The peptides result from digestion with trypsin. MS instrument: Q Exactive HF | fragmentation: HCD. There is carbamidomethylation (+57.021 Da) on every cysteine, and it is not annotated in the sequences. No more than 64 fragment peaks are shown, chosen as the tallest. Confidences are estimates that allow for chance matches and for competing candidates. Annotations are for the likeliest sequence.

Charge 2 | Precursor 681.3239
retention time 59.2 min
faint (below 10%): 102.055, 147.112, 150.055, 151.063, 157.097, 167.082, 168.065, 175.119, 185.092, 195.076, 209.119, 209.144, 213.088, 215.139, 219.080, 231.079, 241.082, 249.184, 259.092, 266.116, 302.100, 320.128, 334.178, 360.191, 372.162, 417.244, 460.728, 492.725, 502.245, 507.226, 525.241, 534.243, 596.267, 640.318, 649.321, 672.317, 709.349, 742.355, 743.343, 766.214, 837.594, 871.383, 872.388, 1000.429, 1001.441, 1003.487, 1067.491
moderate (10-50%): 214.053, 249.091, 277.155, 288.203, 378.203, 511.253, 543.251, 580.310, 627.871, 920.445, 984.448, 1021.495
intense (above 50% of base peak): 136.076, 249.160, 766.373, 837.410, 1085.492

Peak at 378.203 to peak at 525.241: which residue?
Gap: 147.038 | Match: methionine (M) with oxidation | Residue mass: 147.035

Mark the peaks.
immonium E: 102.055
immonium Y: 136.076
y1: 175.119
internal IT: 215.139
internal M[Oxidation]A: 219.080
internal TM[Oxidation]-H2O: 231.079
internal TM[Oxidation]: 249.091
a2: 249.160
b2: 277.155
y2: 288.203
internal TM[Oxidation]A: 320.128
b3-H2O: 360.191
b3: 378.203
y3: 417.244
y8-CH4SO^2+: 460.728
y8^2+: 492.725
b4-H2O: 507.226
y9-CH4SO^2+: 511.253
b4: 525.241
y9-H2O^2+: 534.243
y9^2+: 543.251
y4: 580.310
precursor-CH4SO^2+: 649.321
precursor-H2O^2+: 672.317
y5: 709.349
y6: 766.373
y7: 837.410
y8-CH4SO: 920.445
y8: 984.448
y9-CH4SO: 1021.495
y9-H2O: 1067.491
y9: 1085.492

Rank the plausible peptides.
YITM[Oxidation]AGEYELR, confident

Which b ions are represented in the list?
b2, b3 and b4.

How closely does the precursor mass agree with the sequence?
The deviation from the calculated m/z of 681.3239 is 0.0 ppm.